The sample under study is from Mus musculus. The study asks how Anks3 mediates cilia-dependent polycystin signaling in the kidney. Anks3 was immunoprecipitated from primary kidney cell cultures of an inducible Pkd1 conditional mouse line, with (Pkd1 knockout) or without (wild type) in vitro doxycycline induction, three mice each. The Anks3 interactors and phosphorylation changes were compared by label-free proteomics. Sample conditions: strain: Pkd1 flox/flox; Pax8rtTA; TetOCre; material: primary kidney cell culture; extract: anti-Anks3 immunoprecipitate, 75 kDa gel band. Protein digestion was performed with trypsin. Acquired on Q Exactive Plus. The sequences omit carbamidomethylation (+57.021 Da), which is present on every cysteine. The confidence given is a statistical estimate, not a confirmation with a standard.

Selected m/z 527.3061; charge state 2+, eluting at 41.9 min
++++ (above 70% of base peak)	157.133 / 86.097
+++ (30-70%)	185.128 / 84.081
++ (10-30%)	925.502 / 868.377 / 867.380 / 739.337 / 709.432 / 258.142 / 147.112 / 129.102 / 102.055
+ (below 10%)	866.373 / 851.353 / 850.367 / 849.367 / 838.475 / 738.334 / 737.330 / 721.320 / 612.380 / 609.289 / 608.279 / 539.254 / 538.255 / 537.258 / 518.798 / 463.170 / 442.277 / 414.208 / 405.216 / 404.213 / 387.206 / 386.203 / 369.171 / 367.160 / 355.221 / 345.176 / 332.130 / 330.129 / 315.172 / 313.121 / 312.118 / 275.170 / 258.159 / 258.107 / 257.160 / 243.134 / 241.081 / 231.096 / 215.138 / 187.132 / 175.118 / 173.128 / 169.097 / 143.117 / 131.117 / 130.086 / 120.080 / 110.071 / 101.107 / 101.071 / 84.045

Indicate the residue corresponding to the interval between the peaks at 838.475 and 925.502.
The interval measures 87.027 and matches serine (S), residue mass 87.032.

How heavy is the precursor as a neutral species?
Multiplying (m/z − 1.00728) by 2 gives a neutral mass of 1052.598 Da.

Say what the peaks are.
imm E-H2O: 84.045
imm K-NH3: 84.081
imm L/I: 86.097
a1: 101.107
imm E: 102.055
y1: 175.118
b3: 345.176
y7++: 355.221
y4: 442.277
y6: 612.380
y7: 709.432
y8: 838.475
y9: 925.502

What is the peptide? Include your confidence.
- KSEPAVGPLR [0.99]

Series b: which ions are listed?
b3.

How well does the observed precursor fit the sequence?
Calculated m/z 527.3062 implies an error of -0.2 ppm.

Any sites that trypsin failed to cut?
Number missed: 1, directly after K1.